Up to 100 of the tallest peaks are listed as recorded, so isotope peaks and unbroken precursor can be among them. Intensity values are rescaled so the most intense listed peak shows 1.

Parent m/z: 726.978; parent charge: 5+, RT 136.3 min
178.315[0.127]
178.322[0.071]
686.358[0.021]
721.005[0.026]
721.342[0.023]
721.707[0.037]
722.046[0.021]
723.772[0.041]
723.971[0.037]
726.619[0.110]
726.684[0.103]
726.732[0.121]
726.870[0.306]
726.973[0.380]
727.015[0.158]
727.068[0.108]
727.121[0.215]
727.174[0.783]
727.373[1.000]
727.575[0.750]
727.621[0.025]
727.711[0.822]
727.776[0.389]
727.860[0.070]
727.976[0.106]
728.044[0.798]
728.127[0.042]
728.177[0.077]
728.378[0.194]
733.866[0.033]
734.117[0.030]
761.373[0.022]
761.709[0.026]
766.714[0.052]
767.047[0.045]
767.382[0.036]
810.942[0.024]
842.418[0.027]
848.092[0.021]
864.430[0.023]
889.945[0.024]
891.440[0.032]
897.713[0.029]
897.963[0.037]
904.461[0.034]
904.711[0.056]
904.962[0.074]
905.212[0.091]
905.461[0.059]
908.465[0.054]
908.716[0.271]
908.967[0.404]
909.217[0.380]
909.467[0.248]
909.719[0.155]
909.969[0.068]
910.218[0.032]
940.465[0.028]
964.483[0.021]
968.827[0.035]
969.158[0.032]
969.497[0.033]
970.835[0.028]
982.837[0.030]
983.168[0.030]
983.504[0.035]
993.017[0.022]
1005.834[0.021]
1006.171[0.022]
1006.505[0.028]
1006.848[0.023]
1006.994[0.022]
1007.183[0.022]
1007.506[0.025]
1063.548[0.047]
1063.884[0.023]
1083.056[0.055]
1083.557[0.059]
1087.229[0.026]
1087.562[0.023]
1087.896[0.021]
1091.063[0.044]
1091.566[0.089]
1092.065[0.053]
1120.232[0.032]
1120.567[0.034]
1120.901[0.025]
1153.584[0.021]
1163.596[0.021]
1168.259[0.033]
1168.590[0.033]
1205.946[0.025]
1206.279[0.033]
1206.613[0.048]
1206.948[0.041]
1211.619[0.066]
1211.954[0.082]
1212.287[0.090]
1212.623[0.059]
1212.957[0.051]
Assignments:
  686.358 z7
  726.973 parent⁵⁺
  761.373 z23³⁺
  761.709 z23³⁺+i
  766.714 y23³⁺
  767.047 y23³⁺+i
  767.382 y23³⁺+2i
  810.942 c15²⁺
  842.418 b23³⁺
  908.465 parent⁴⁺
  982.837 c27³⁺
  983.168 c27³⁺+i
  983.504 c27³⁺+2i
  1206.613 z12+H
Peptide call: EKVPFVPFFLEGVGGHPELMQADGLHPAVAAQDK
Conf.: 0.99
Theoretical neutral mass: 3629.8341 Da
Explained intensity: 8%
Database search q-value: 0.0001
Measured neutral mass: 3629.854 Da

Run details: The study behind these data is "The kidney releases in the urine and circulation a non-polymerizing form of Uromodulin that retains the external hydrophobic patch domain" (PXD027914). Experimental condition: organism: Homo sapiens; method: Orbitrap Fusion Lumos, trypsin digest, EThcD. The digest was prepared with trypsin. Fragment ions were generated by EThcD.